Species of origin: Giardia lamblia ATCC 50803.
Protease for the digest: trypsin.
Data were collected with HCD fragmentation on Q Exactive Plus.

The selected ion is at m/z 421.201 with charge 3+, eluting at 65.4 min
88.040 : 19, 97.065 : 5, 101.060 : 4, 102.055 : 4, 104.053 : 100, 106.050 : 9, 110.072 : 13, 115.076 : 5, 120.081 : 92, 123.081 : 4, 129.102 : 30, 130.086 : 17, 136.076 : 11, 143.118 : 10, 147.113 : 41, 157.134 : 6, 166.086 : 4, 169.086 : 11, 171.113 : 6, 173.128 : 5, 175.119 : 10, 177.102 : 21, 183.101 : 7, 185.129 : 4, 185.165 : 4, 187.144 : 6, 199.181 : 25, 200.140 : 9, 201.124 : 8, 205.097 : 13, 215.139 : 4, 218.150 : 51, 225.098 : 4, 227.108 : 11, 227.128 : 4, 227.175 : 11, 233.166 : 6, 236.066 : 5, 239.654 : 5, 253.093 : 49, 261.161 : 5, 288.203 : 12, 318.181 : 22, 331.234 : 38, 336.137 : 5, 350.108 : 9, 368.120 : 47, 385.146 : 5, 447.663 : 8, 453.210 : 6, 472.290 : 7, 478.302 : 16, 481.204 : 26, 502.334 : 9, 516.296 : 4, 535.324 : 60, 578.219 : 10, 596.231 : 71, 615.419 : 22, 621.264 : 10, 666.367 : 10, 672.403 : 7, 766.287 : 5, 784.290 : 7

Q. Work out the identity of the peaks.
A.
* 147.113 = y1
* 218.150 = y2
* 331.234 = y3
* 478.302 = y4
* 239.654 = y4^2
* 535.324 = y5
* 666.367 = y6
* 253.093 = b2
* 368.120 = b3
* 481.204 = b4
* 596.231 = b5
* 784.290 = b7
* 129.102 = y1-18
* 130.086 = y1-17
* 200.140 = y2-18
* 201.124 = y2-17
* 350.108 = b3-18
* 578.219 = b5-18
* 766.287 = b7-18
* 88.040 = a1
* 225.098 = a2
* 453.210 = a4
* 157.134 = LA-28 internal
* 177.102 = GF-28 internal
* 185.129 = LA internal
* 205.097 = GF internal
* 233.166 = FL-28 internal
* 261.161 = FL internal
* 318.181 = GFL internal
* 336.137 = MGF internal
* 104.053 = imm M
* 110.072 = imm H
* 120.081 = imm F

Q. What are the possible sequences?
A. DHDIDMGFLAK
ID confidence: 0.99